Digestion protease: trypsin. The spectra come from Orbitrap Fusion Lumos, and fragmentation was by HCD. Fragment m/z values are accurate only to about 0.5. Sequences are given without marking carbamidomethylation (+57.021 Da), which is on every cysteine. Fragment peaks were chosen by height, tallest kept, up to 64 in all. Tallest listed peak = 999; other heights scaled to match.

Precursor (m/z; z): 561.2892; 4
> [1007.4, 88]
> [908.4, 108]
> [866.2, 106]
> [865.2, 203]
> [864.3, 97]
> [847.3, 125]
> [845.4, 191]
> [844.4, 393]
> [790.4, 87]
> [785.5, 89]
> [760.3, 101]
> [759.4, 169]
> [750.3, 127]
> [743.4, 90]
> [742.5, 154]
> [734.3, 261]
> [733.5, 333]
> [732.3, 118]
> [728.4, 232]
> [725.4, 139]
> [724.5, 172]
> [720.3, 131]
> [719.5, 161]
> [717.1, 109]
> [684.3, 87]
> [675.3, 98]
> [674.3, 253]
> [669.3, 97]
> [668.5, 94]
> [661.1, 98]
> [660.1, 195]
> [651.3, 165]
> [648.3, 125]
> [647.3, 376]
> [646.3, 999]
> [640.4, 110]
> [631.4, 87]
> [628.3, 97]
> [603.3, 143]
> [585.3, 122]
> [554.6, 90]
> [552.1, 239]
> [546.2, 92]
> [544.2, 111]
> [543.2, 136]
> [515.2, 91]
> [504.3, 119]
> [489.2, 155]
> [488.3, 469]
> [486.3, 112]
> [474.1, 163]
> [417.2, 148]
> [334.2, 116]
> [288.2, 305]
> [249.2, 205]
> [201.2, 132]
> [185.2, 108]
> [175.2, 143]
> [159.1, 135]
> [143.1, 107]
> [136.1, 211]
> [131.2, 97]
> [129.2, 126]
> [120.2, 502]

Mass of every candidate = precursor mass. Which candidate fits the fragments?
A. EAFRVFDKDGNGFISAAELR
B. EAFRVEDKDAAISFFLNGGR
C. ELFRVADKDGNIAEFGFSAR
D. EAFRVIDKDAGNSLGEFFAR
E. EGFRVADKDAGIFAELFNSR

A, peptide EAFRVFDKDGNGFISAAELR. In terms of matched b and y ions, the counts are 16 for A, 11 for B, 4 for C, 6 for D and 8 for E.

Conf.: very strong
Peak labels: 646.3 [y6]; 120.2 [imm F]; 488.3 [y4]; 647.3 [y6 13C]; 733.5 [b13-H2O(2+)]; 288.2 [y2]; 759.4 [y7]; 489.2 [y4 13C]; 417.2 [y3]; 603.3 [b5]; 175.2 [y1]; 750.3 [b6]; 585.3 [b5-H2O]; 504.3 [b4]; 732.3 [b6-H2O]; 640.4 [b11(2+)]; 760.3 [y7 13C]; 669.3 [b12(2+)]; 628.3 [y6-H2O]; 631.4 [b11-H2O(2+)]